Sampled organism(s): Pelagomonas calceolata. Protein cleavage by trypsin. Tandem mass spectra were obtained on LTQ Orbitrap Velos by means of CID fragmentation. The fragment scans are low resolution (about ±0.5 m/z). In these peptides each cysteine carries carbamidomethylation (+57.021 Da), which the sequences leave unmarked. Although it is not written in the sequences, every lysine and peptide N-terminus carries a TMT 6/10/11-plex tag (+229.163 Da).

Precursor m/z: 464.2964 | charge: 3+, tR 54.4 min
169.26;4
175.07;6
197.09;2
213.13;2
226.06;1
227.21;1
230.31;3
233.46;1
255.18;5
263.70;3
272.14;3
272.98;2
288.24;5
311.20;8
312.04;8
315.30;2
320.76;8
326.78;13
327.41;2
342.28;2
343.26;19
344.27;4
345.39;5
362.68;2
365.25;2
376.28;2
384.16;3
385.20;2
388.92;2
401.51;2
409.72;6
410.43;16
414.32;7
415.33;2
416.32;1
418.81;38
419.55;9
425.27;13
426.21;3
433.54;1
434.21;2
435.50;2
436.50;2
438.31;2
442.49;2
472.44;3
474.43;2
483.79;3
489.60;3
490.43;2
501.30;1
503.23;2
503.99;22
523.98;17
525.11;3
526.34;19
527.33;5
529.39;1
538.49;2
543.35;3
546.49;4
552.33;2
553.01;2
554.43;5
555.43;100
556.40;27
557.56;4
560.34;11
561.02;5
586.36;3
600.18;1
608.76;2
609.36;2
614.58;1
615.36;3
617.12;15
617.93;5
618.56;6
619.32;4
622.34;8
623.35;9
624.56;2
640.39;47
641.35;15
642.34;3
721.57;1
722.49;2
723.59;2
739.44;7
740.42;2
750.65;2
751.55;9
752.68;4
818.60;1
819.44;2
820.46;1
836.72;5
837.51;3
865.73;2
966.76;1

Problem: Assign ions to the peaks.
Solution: [(555.43, "b3"), (640.39, "y5"), (418.81, "y7²⁺"), (556.40, "b3 M+1"), (343.26, "b1"), (526.34, "y4"), (641.35, "y5 M+1"), (425.27, "y3"), (326.78, "b4²⁺"), (751.55, "b5"), (623.35, "y5-NH3"), (622.34, "y5-H2O"), (320.76, "y5²⁺"), (414.32, "a2"), (739.44, "y6"), (175.07, "y1"), (288.24, "y2"), (752.68, "b5 M+1"), (426.21, "y3 M+1"), (483.79, "b7²⁺"), (376.28, "b5²⁺"), (552.33, "b8²⁺"), (740.42, "y6 M+1"), (865.73, "b6"), (315.30, "a1")]

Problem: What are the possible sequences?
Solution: LVLPVNTHIR
Probability correct: 99%
Could also be: none close

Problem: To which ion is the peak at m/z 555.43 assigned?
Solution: The ion observed at m/z 555.43 is b3. It represents the first 3 residues (LVL), charge 1+.